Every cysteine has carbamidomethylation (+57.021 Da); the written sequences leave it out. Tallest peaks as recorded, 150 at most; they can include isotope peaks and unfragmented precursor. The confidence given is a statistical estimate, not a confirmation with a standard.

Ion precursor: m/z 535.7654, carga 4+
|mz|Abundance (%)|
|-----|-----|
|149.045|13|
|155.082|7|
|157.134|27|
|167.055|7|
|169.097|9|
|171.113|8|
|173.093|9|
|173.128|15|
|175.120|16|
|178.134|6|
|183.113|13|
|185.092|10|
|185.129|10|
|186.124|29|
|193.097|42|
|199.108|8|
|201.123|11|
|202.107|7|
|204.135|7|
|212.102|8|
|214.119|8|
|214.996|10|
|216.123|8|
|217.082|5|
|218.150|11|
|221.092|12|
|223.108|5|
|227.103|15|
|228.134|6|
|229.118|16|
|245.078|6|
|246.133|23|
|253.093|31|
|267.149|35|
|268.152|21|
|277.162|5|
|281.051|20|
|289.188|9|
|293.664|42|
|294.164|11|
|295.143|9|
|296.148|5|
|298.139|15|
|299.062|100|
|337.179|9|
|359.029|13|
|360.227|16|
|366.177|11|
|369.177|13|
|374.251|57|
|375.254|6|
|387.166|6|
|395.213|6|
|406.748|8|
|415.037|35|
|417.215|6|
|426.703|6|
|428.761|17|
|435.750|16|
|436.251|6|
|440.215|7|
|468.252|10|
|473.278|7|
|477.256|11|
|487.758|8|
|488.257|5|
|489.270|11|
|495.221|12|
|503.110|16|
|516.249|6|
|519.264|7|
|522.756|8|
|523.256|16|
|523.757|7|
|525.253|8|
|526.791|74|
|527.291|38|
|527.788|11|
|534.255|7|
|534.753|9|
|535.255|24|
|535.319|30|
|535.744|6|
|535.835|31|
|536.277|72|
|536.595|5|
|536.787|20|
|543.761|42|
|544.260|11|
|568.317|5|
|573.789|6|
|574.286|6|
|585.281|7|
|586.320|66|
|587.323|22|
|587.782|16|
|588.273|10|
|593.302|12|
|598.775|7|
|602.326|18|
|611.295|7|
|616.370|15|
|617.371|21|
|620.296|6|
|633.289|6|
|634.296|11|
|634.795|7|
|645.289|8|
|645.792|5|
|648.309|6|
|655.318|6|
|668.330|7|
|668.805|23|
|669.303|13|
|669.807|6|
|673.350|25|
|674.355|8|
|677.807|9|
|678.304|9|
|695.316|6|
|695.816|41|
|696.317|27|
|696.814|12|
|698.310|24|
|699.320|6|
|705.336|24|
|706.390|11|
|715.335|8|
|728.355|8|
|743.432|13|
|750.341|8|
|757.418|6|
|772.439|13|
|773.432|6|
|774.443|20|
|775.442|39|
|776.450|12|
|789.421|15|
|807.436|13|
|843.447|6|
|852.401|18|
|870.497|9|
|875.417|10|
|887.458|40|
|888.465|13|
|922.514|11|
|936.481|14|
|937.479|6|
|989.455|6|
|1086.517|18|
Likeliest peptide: DHIEKELSDEASLSPEAAAK
Match confidence: 0.99
Mods: none; Monoisotopic mass: 2139.0332 Da; Mass error: -0.3 ppm; Cleavages seen: 12 of 19; Precursor neutral mass: 2139.032 Da; Residues the ladder does not order: D1-H2, K5-E10, A19-K20
Interpreted peaks: 201.123 is y2-NH3 | 218.150 is y2 | 253.093 is b2 | 289.188 is y3 | 293.664 is y6(2+) | 294.164 is y6(2+) isotope | 337.179 is y7(2+) | 360.227 is y4 | 366.177 is b3 | 489.270 is y5 | 495.221 is b4 | 525.253 is b9-H2O(2+) | 568.317 is y6-H2O | 586.320 is y6 | 587.323 is y6 isotope | 598.775 is b10(2+) | 634.296 is b11(2+) | 634.795 is b11(2+) isotope | 668.805 is b12-H2O(2+) | 669.303 is b12-H2O(2+) isotope | 669.807 is b12-H2O(2+) 2nd isotope | 673.350 is y7 | 674.355 is y7 isotope | 677.807 is b12(2+) | 678.304 is b12(2+) isotope

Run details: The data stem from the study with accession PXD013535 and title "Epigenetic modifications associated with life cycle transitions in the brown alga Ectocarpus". This one is from Ectocarpus siliculosus. Experimental condition: strain: Ec32; material: histones from isolated nuclei; extract: acid-extracted histones, SDS-PAGE gel band, protease digest. Protease for the digest: trypsin. These are HCD spectra acquired on Q Exactive HF-X.